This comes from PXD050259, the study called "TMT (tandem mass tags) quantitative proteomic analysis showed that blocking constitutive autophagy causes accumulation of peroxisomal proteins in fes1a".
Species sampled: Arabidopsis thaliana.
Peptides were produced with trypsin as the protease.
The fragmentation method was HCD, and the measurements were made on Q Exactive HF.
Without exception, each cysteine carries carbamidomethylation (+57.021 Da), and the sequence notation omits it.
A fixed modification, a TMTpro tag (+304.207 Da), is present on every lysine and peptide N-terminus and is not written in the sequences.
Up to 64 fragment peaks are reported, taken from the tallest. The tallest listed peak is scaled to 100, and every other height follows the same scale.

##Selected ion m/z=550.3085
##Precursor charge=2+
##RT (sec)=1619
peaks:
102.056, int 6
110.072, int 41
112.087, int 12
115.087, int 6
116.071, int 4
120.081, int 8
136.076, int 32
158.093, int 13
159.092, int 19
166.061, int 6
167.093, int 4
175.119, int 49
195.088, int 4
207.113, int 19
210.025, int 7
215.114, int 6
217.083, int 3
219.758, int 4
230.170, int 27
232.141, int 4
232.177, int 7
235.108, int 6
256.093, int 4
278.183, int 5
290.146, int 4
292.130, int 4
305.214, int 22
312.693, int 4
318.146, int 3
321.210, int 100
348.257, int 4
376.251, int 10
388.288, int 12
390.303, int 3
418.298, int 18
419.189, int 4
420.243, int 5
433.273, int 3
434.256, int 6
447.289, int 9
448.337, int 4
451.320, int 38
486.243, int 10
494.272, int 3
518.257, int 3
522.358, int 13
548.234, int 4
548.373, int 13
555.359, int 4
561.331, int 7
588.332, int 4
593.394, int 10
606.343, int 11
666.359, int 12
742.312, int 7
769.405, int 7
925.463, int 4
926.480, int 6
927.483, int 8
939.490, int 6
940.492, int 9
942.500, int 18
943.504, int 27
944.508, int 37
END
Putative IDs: {"EATYVGR": "98%"}
Formula: C42[13C]7H79N11[15N]2O15; Monoisotopic mass: 1098.5994 Da; Error: +2.8 ppm; Bond coverage: 5 of 6; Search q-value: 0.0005
Identified fragments:
175.119  y1
232.141  y2
494.272  y4
666.359  y6
434.256  b1
606.343  b3
769.405  b4
158.093  y1-NH3
215.114  y2-NH3
588.332  b3-H2O
102.056  immonium E
112.087  immonium R-NH3
136.076  immonium Y
305.214  cleaved tag